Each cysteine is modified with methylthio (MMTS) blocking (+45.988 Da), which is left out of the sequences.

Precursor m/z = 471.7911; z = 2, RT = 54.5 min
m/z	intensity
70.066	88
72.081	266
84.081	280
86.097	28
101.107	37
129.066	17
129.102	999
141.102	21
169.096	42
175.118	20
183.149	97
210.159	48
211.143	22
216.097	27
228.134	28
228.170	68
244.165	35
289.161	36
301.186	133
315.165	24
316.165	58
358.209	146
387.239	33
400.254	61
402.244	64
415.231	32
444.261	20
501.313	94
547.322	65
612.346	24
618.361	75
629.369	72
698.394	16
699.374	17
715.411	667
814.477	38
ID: KVPAFVGPK (99%)
Modified residues: none | Precursor error: -2.3 ppm | Matched intensity: 84% | Cleavages seen: 7 of 8 | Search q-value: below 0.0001 | Organism: Saccharomyces cerevisiae | Order taken from the database: P8-K9
Fragment matches: 129.10 is y1-H2O, 715.41 is y7, 84.08 is immonium K-NH3, 72.08 is immonium V, 358.21 is y7++, 301.19 is y3, 70.07 is immonium P, 618.36 is y6, 228.17 is b2, 547.32 is y5, 400.25 is y4, 316.17 is internal PAF, 210.16 is b2-H2O, 169.10 is internal PA, 814.48 is y8, 101.11 is a1, 244.17 is y2, 415.23 is internal VPAF, 211.14 is b2-NH3, 141.10 is internal PA-CO
Probable co-eluting peptide: AGVSQVLNR, 2+, precursor 472.27. Ions: 129.07 is b2, 175.12 is y1, 228.13 is b3, 289.16 is y2, 315.17 is b4, 402.24 is y3, 501.31 is y4, 629.37 is y5

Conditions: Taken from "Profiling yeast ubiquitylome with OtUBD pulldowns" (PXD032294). The sample originates from Saccharomyces cerevisiae. The protease used was trypsin. Instrument = Q Exactive.